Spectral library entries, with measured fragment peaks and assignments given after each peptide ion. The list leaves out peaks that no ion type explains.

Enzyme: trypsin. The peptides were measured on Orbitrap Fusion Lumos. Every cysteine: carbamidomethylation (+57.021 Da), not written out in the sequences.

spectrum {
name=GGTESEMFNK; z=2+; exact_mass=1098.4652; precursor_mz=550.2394
|mass/charge|INTENSITY|Ion|
|---|---|---|
|129.102|100|y1-H2O|
|130.086|12|y1-NH3|
|147.113|21|y1|
|198.087|12|b3-H2O|
|216.097|12|b3|
|244.129|16|y2-NH3|
|261.155|43|y2|
|327.128|17|b4-H2O|
|408.223|20|y3|
|484.211|20|y8-H2O++|
|539.263|20|y4|
|668.305|14|y5|
|755.337|65|y6|
|866.368|11|y7-H2O|
|884.380|26|y7|
|1024.443|11|y9-H2O|
}
Posterior probability: 99%

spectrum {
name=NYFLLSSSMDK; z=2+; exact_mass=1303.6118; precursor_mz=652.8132
|mass/charge|INTENSITY|Ion|
|---|---|---|
|120.081|90|immonium F|
|129.102|5|y1-H2O|
|136.076|30|immonium Y|
|147.113|7|y1|
|233.164|8|internal FL-CO|
|250.118|100|a2|
|261.160|7|internal FL|
|262.139|13|y2|
|278.113|32|b2|
|283.144|5|internal YF-CO|
|311.139|5|internal YF|
|393.180|9|y3|
|407.170|6|b3-H2O|
|408.155|8|b3-NH3|
|425.181|50|b3|
|480.216|10|y4|
|567.244|19|y5|
|636.265|5|y6-H2O|
|767.360|54|y7|
|880.443|52|y8|
|1027.511|65|y9|
}
Posterior probability: 99%

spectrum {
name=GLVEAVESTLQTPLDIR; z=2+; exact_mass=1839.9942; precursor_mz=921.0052
|mass/charge|INTENSITY|Ion|
|---|---|---|
|143.118|12|a2|
|171.113|10|b2|
|175.119|16|y1|
|201.123|7|internal VE-CO|
|229.118|17|internal VE|
|270.180|12|b3|
|288.202|100|y2|
|300.156|16|internal VEA|
|343.198|7|internal TLQ|
|399.222|8|b4|
|470.258|18|b5|
|569.326|8|b6|
|613.371|30|y5|
|714.410|30|y6|
|842.476|23|y7|
|955.558|20|y8|
|1056.600|15|y9|
|1143.636|38|y10|
|1272.661|44|y11|
|1371.739|27|y12|
|1442.760|11|y13|
}
Posterior probability: 99%

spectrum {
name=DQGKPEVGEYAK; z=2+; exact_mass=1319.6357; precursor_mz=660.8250
|mass/charge|INTENSITY|Ion|
|---|---|---|
|129.102|32|y1-H2O|
|130.086|4|y1-NH3|
|136.075|8|immonium Y|
|147.113|8|y1|
|186.123|28|internal GK|
|218.149|7|y2|
|226.081|2|b2-H2O|
|227.066|5|b2-NH3|
|227.102|4|internal PE|
|244.092|16|b2|
|283.102|2|b3-H2O|
|284.085|2|b3-NH3|
|301.113|8|b3|
|326.170|5|internal PEV|
|350.135|4|internal GEY|
|381.212|9|y3|
|512.233|7|internal PEVGE|
|567.276|10|y5|
|594.307|5|y11-H2O++|
|666.346|10|y6|
|675.296|7|internal PEVGEY|
|795.388|4|y7|
|874.429|4|y8-H2O|
|892.439|100|y8|
|940.431|7|b9|
|1020.537|7|y9|
|1077.554|14|y10|
|1188.590|9|y11-NH3|
|1205.607|4|y11|
}
Posterior probability: 99%